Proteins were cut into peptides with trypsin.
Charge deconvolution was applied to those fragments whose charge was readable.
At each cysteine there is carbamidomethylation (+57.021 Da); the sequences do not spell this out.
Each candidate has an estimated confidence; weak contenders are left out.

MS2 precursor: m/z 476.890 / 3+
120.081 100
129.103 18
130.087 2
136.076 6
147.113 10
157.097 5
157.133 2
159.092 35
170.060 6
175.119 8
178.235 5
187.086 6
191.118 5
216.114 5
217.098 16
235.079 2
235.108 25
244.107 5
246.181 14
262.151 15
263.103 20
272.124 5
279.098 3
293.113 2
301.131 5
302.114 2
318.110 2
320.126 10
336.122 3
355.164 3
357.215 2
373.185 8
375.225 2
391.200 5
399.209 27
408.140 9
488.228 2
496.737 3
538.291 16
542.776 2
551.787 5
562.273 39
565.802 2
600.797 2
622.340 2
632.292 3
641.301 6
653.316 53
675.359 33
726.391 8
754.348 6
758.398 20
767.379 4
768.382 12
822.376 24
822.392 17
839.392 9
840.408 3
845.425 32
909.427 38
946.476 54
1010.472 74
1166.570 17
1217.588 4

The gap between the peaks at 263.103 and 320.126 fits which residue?
A difference of 57.023 is observed; it matches glycine (G), residue mass 57.021.

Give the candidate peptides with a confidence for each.
FDGVTSM[Oxidation]LYHSR (99%)

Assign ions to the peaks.
175.119: y1, 262.151: y2, 399.209: y3, 562.273: y4, 675.359: y5, 822.392: y6, 909.427: y7, 1010.472: y8, 1166.570: y10, 641.301: y11²⁺, 263.103: b2, 320.126: b3, 758.398: y6-CH4SO, 845.425: y7-CH4SO, 946.476: y8-CH4SO, 496.737: y8-H2O²⁺, 1217.588: y11-CH4SO, 632.292: y11-H2O²⁺, 302.114: b3-H2O, 235.108: a2, 129.103: internal GV-CO, 157.097: internal GV, 272.124: internal DGV, 301.131: internal YH, 318.110: internal TSM[Oxidation]-H2O, 336.122: internal TSM[Oxidation], 120.081: imm(F), 136.076: imm(Y)

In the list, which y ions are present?
y1, y2, y3, y4, y5, y6, y7, y8, y10 and y11.

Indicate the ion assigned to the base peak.
That peak, m/z 120.081, is imm(F): the immonium ion of phenylalanine.

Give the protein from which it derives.
1,4-alpha-glucan branching enzyme (LOC118271698, A0A9R0ELT1, Spodoptera frugiperda), residues 341 to 352; it is shared, with other genes numbering 2.

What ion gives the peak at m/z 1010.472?
You are looking at y8 at m/z 1010.472, which corresponds to the last 8 residues (TSMLYHSR), charge 1+.